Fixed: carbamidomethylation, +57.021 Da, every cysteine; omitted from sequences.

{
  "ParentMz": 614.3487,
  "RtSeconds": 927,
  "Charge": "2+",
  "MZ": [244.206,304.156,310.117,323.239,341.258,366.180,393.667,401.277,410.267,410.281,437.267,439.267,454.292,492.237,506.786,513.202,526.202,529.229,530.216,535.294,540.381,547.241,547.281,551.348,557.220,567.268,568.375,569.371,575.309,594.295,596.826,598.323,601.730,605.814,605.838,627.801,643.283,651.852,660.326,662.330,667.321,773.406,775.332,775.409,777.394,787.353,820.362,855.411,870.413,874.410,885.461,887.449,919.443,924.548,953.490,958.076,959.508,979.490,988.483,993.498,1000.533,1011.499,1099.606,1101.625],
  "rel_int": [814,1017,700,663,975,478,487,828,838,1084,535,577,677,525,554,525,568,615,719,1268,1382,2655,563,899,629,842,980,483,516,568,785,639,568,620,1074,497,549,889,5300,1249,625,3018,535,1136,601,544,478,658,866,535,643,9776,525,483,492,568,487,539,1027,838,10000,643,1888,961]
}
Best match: KVINLINEER 99%
Elemental formula: C53H94N16O17
Monoisotopic mass: 1226.6983 Da
Error: -12.6 ppm
Bond coverage: 7 of 9
Residues the ladder does not order: N7-E8, E9-R10
Ion assignments: 1000.533: y8, 887.449: y7, 660.326: y5, 773.406: y6, 547.241: y4, 1099.606: y9, 540.381: a5, 605.838: precursor-17^2, 304.156: y2, 568.375: b5, 341.258: b3, 551.348: b5-17, 870.413: y7-17, 530.216: y4-17, 323.239: b3-18, 529.229: y4-18, 924.548: b8

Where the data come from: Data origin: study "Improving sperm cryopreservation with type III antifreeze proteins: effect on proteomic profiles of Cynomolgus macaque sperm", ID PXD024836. Experimental condition: organism: Macaca fascicularis; material: sperm. Peptides were produced with trypsin as the protease. MS/MS acquired on timsTOF Pro.